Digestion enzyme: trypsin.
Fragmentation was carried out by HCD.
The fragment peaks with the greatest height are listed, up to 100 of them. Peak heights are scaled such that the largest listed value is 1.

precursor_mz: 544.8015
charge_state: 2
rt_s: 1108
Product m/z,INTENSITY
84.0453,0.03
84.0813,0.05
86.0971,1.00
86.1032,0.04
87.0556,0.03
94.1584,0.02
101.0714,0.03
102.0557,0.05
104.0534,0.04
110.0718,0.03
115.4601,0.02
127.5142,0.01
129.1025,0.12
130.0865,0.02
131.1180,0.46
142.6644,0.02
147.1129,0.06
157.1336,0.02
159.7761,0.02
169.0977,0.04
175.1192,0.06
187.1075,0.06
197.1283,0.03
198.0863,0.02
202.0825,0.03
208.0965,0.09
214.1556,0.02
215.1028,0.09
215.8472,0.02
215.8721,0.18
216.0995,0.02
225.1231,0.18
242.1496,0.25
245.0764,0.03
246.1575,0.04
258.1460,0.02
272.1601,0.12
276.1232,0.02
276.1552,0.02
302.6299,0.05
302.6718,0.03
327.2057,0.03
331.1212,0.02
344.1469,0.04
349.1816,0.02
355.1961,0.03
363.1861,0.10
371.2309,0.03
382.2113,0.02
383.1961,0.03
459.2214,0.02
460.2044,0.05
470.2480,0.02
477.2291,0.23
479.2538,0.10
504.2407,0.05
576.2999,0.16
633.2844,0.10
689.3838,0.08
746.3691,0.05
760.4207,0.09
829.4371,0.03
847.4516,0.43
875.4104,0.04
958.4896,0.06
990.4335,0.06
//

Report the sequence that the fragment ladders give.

Precursor neutral mass is 1087.588 Da (m/z 544.8015, charge state 2+).

Stepping through the y ions from the C-terminus, beginning from water plus a proton (19.018):
y1 147.1129: +128.0951 = K
y2 276.1552: +129.0423 = E
y3 363.1861: +87.0309 = S
y4 477.2291: +114.0430 = N
y5 576.2999: +99.0708 = V
y6 689.3838: +113.0839 = L/I
y7 760.4207: +71.0369 = A
y8 847.4516: +87.0309 = S
Last y -> MH+ (whole peptide): 241.14 = a gap that fits L/I + Q (order open)

These steps get as far as <241.14>SALVNSEK, leaving the gaps open. L stands for leucine or isoleucine, which have the same mass.

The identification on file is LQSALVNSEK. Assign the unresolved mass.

241.14: LQ, 241.143 by calculation
The peptide's calculated mass is 1087.587 Da.

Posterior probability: 99%
Ion assignments:
- 147.1129: y1+ +K
- 276.1552: y2+ +E
- 363.1861: y3+ +S
- 477.2291: y4+ +N
- 576.2999: y5+ +V
- 689.3838: y6+ +L
- 760.4207: y7+ +A
- 847.4516: y8+ +S
- 242.1496: b2+ +LQ
- 129.1025: y1-H2O+
- 130.0865: y1-NH3+
- 258.1460: y2-H2O+
- 459.2214: y4-H2O+
- 460.2044: y4-NH3+
- 829.4371: y8-H2O+
- 958.4896: y9-NH3+
- 479.2538: y9-H2O++
- 225.1231: b2-NH3+
- 382.2113: b4-H2O+
- 383.1961: b4-NH3+
- 214.1556: a2+
- 198.0863: int. QS-H2O
- 202.0825: int. NS
- 216.0995: int. QS
- 272.1601: int. SAL
- 371.2309: int. SALV
- 84.0453: E-H2O immonium
- 84.0813: K-NH3 immonium
- 86.0971: L/I immonium
- 87.0556: N immonium
- 101.0714: Q immonium
- 102.0557: E immonium